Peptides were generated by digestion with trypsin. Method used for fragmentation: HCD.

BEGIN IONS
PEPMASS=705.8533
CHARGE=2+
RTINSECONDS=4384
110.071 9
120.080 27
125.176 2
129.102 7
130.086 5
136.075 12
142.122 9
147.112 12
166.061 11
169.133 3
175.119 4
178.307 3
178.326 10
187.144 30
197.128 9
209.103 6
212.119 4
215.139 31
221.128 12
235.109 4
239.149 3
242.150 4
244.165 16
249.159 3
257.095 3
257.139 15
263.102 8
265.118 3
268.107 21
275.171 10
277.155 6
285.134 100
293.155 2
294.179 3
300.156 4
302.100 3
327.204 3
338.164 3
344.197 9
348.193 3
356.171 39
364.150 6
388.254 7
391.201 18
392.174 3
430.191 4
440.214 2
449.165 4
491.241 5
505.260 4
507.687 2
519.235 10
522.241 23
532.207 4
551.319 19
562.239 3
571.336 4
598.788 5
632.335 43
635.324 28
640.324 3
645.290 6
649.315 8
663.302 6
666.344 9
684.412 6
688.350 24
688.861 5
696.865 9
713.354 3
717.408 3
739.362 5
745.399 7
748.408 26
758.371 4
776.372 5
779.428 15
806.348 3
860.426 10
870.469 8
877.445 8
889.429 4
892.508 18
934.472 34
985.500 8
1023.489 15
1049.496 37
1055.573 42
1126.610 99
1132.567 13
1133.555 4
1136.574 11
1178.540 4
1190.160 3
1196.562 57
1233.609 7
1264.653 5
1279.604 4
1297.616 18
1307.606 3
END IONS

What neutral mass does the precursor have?
Taking the proton mass 1.00728 off the m/z and then multiplying by 2 gives 1409.692 Da.

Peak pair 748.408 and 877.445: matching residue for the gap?
The distance between the peaks is 129.037, which fits the residue mass of glutamate (E), 129.043.

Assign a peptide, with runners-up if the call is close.
ITFDGELLMM[+15.9949]PK
Match confidence: confident

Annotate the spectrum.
{"F immonium": 120.080, "y1-H2O": 129.102, "y1-NH3": 130.086, "y1": 147.112, "a2": 187.144, "b2-H2O": 197.128, "b2": 215.139, "y2": 244.165, "GEL internal": 300.156, "DGE internal": 302.100, "y3-CH4SO": 327.204, "b3-H2O": 344.197, "TFD internal": 364.150, "y3": 391.201, "FDGE internal": 449.165, "y4": 522.241, "y10²⁺": 598.788, "y5": 635.324, "b6-H2O": 645.290, "y11²⁺": 649.315, "b6": 663.302, "y6-CH4SO": 684.412, "y6": 748.408, "b7-H2O": 758.371, "b7": 776.372, "y7-NH3": 860.426, "y8-CH4SO": 870.469, "y7": 877.445, "y8": 934.472, "y9-CH4SO": 985.500, "y9": 1049.496, "y10-CH4SO": 1132.567, "y10": 1196.562, "y11-CH4SO": 1233.609, "y11-H2O": 1279.604, "y11": 1297.616}
Probable co-eluting peptide: FHAYLLDYLQK (2+, m/z 705.87): y2 275.171, b2 285.134, b3 356.171, y3 388.254, b4 519.235, y4 551.319, y5 666.344, b6 745.399, y6 779.428, y7 892.508, b8 1023.489, y8 1055.573, y9 1126.610, b9 1136.574